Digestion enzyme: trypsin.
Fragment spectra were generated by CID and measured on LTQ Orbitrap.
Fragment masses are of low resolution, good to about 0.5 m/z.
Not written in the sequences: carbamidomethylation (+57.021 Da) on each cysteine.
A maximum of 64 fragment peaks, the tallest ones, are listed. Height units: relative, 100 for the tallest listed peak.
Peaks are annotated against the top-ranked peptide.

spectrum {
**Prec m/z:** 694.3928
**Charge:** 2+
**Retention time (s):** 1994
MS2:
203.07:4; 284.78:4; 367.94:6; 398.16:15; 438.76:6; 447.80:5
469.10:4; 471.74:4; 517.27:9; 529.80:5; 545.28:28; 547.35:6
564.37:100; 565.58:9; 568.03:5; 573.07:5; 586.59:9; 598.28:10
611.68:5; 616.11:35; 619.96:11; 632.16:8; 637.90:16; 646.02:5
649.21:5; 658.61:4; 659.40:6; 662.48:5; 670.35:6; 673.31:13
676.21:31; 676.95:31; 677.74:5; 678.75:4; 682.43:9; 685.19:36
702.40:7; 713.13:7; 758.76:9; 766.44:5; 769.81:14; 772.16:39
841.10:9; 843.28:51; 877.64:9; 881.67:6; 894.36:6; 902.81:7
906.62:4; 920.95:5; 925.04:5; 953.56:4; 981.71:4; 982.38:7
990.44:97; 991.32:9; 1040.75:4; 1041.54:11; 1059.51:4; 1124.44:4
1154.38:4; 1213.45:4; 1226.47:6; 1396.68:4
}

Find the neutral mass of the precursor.
Applying (m/z − 1.00728) × 2 yields 1386.771 Da.

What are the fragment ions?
[(547.35, "y5"), (772.16, "y7 +PQ"), (843.28, "y8 +A"), (990.44, "y9 +F"), (564.37, "y10²⁺ +H"), (637.90, "y11²⁺ +F"), (398.16, "b3 +LFH"), (545.28, "b4 +F"), (616.11, "b5 +A"), (713.13, "b6 +P"), (841.10, "b7 +Q"), (1041.54, "b9 +TV"), (1154.38, "b10 +I"), (598.28, "b5-H2O"), (517.27, "a4"), (1213.45, "a11"), (685.19, "precursor-H2O²⁺"), (991.32, "y9 M+1")]

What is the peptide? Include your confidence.
LFHFAPQTVISK
Reliability: high, 99%